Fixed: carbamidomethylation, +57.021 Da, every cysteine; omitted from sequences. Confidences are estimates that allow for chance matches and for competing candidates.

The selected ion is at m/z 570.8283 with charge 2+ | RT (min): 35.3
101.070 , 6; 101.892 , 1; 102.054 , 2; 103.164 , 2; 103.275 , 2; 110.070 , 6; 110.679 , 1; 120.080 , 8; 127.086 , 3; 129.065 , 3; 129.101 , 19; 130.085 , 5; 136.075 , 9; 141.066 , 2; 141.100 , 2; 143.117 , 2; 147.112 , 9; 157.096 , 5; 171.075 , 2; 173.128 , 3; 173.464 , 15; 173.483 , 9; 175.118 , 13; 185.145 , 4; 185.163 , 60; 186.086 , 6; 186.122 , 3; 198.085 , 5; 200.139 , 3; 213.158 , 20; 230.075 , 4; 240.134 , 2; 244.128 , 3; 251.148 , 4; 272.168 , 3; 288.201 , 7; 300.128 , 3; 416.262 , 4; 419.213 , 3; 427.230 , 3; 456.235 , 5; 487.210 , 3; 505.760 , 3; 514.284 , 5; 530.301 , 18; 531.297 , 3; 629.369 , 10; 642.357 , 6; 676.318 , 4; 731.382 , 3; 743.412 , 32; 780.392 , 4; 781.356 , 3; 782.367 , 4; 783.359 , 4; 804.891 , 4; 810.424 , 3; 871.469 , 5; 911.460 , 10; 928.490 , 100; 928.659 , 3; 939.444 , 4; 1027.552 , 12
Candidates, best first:
- IVGQNVNQIR, probability 0.99
Formula: C48H85N17O15 | Explained intensity: 66%
Annotated peaks:
101.070 , 6 "immonium Q"; 101.892 , 1 "unknown"; 102.054 , 2 "unknown"; 103.164 , 2 "unknown"; 103.275 , 2 "unknown"; 110.070 , 6 "unknown"; 110.679 , 1 "unknown"; 120.080 , 8 "unknown"; 127.086 , 3 "unknown"; 129.065 , 3 "unknown"; 129.101 , 19 "VG-CO internal"; 130.085 , 5 "unknown"; 136.075 , 9 "unknown"; 141.066 , 2 "unknown"; 141.100 , 2 "unknown"; 143.117 , 2 "unknown"; 147.112 , 9 "unknown"; 157.096 , 5 "VG internal"; 171.075 , 2 "unknown"; 173.128 , 3 "unknown"; 173.464 , 15 "unknown"; 173.483 , 9 "unknown"; 175.118 , 13 "y1"; 185.145 , 4 "unknown"; 185.163 , 60 "a2"; 186.086 , 6 "GQ internal"; 186.122 , 3 "unknown"; 198.085 , 5 "unknown"; 200.139 , 3 "unknown"; 213.158 , 20 "b2"; 230.075 , 4 "unknown"; 240.134 , 2 "unknown"; 244.128 , 3 "unknown"; 251.148 , 4 "unknown"; 272.168 , 3 "unknown"; 288.201 , 7 "y2"; 300.128 , 3 "GQN internal"; 416.262 , 4 "y3"; 419.213 , 3 "unknown"; 427.230 , 3 "unknown"; 456.235 , 5 "y8-NH3^2"; 487.210 , 3 "unknown"; 505.760 , 3 "unknown"; 514.284 , 5 "y9^2"; 530.301 , 18 "y4"; 531.297 , 3 "unknown"; 629.369 , 10 "y5"; 642.357 , 6 "unknown"; 676.318 , 4 "unknown"; 731.382 , 3 "unknown"; 743.412 , 32 "y6"; 780.392 , 4 "unknown"; 781.356 , 3 "unknown"; 782.367 , 4 "unknown"; 783.359 , 4 "unknown"; 804.891 , 4 "unknown"; 810.424 , 3 "unknown"; 871.469 , 5 "y7"; 911.460 , 10 "y8-NH3"; 928.490 , 100 "y8"; 928.659 , 3 "unknown"; 939.444 , 4 "unknown"; 1027.552 , 12 "y9"

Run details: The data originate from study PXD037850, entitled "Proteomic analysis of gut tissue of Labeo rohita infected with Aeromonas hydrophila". Taxonomy: Labeo rohita. Conditions of this sample: material: intestine tissue; treatment: vehicle (PBS injection); time: 48 hours post infection. Cleaved with trypsin. The instrument was Orbitrap Fusion, and the fragmentation method was HCD.